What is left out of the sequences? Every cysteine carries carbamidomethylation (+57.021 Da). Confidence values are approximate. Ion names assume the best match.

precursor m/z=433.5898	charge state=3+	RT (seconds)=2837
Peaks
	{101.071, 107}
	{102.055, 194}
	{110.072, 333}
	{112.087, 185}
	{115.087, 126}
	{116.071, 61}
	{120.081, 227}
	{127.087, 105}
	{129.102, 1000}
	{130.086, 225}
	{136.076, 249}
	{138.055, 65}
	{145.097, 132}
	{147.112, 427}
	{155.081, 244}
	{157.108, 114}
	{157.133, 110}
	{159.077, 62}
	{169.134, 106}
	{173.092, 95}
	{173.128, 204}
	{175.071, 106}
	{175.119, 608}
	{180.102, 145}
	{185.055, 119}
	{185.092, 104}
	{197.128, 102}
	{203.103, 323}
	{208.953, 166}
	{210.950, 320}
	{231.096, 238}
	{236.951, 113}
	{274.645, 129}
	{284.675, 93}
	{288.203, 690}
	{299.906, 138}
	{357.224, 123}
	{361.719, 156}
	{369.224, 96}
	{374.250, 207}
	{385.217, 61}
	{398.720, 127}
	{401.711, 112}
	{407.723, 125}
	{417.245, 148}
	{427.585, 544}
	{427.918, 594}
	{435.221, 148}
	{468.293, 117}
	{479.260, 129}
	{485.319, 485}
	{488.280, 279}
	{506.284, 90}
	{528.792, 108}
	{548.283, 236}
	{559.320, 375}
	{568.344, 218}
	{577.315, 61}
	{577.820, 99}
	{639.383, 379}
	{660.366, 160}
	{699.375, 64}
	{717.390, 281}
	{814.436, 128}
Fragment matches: 175.119 [y1 +R], 288.203 [y2 +L], 417.245 [y3 +E], 488.280 [y4 +A], 559.320 [y5 +A], 660.366 [y6 +T], 717.390 [y7 +G], 814.436 [y8 +P], 407.723 [y8^2], 357.224 [b3 +RLS], 485.319 [b4 +K], 506.284 [b10^2], 157.108 [y1-18], 699.375 [y7-18], 398.720 [y8-18^2], 127.087 [b2-17^2], 468.293 [b4-17], 361.719 [b7-18^2], 427.585 [precursor-18^3], 145.097 [int TA-28], 155.081 [int PG], 159.077 [int GT], 173.092 [int TA], 102.055 [Imm-E], 112.087 [Imm-R-17], 427.918 [precursor-18^3 13C]
Rank 1: RLSKPGTAAELR - 99%
PTMs: none
Chemical formula: C55H99N19O17
Theoretical neutral mass: 1297.7466 Da
Error: +0.7 ppm
Bond coverage: 9 of 11
Order taken from the database: R1-S3

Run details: Material from Homo sapiens was analysed. Experimental condition: strain: primary erythroid progenitor (CFU-E) cells; material: whole cell lysate; clinical group: healthy donor; treatment: unstimulated, growth factor deprived; method: label-free LC-MS/MS, Q Exactive. Cleaved with trypsin. The method of fragmentation was HCD.